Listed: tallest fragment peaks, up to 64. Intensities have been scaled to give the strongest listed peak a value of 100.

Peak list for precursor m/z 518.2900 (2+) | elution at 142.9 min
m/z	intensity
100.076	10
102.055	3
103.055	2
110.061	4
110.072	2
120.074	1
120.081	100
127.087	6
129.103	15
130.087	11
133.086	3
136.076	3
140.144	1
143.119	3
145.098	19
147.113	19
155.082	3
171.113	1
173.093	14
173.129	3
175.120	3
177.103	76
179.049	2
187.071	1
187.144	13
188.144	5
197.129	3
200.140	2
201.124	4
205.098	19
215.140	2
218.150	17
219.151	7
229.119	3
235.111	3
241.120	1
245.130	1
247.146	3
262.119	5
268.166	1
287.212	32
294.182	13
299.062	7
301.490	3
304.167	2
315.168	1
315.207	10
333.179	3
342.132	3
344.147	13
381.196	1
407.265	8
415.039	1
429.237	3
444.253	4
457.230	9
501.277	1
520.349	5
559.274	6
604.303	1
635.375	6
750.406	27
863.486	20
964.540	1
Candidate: ATIDDILFK
Assignment confidence: confident, 99%
Mods: none
Theoretical neutral mass: 1034.5648 Da
Protein's organism: Gallus gallus
Neutral mass: 1034.565 Da
Order not fixed by the main ion series: none
Fragment assignments: immonium F at 120.081, y6 at 750.406, y7 at 863.486, y1 at 147.113, a2 at 145.098, y1-H2O at 129.103, b2 at 173.093, internal IDD at 344.147, internal TI-CO at 187.144, y2 at 294.182, y1-NH3 at 130.087, internal IDDI at 457.230, y3 at 407.265, y5 at 635.375, y4 at 520.349, internal ID-CO at 201.124, b2-H2O at 155.082, internal TI-H2O at 197.129, internal ID at 229.119, internal TI at 215.140, b3-H2O at 268.166, y8 at 964.540

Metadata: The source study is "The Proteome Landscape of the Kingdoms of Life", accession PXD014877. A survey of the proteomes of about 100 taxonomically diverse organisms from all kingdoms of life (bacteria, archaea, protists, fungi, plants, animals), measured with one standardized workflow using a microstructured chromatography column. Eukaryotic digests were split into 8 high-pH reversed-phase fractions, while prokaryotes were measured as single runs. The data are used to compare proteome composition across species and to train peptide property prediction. The peptides come from proteins digested with trypsin. These are HCD spectra acquired on Q Exactive.